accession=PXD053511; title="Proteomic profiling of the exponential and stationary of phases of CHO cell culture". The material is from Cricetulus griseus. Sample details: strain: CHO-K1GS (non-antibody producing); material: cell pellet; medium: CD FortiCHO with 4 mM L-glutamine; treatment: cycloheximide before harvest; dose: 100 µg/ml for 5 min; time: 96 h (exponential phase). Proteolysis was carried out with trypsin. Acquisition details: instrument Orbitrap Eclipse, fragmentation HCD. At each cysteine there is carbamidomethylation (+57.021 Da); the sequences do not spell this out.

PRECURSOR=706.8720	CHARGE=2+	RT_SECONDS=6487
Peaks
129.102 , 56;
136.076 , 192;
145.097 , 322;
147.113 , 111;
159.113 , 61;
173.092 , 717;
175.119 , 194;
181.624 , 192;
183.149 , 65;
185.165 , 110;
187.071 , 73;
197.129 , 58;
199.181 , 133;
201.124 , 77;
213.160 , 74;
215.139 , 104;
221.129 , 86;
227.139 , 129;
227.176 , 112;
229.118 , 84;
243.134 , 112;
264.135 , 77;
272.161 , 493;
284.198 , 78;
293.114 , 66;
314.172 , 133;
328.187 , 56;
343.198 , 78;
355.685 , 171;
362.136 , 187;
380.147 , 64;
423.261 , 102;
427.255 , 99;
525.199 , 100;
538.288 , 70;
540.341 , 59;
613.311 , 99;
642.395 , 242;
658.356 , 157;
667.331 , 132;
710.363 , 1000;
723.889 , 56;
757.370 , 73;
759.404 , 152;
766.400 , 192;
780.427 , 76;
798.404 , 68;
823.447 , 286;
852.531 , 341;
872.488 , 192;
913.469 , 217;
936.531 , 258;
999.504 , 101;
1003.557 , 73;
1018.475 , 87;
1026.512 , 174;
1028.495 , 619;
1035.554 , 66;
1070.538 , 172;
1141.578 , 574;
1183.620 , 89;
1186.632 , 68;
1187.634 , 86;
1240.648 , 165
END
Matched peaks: y1 = 147.113 | y3 = 423.261 | y4 = 538.288 | y5 = 667.331 | y6 = 766.400 | y7 = 913.469 | y8 = 1028.495 | y9 = 1141.578 | y10 = 1240.648 | b2 = 173.092 | b3 = 272.161 | y1-H2O = 129.102 | a2 = 145.097 | internal AVL = 284.198 | internal VLD = 328.187 | imm. Y = 136.076
Suggested sequence: TAVLDFVEDYLK - firm, 99%
Formula: C66H101N13O21
Intensity explained: 38%
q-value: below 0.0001
Source protein: Syntaxin-18 (Stx18, A0A9J7KDZ5)
Location: 194-205
Protein's organism: Cricetulus griseus
Order taken from the database: T1-A2, Y10-L11
Another precursor seems to contribute: IEALLSGEGEAILLPYQFR, 3+, precursor 707.05. Ions: y1 = 175.119 | b2 = 243.134 | b3 = 314.172 | b4 = 427.255 | b5 = 540.341 | y4 = 613.311 | y5 = 710.363 | y6 = 823.447 | y7 = 936.531 | b10 = 999.504 | b11 = 1070.538 | b12 = 1183.620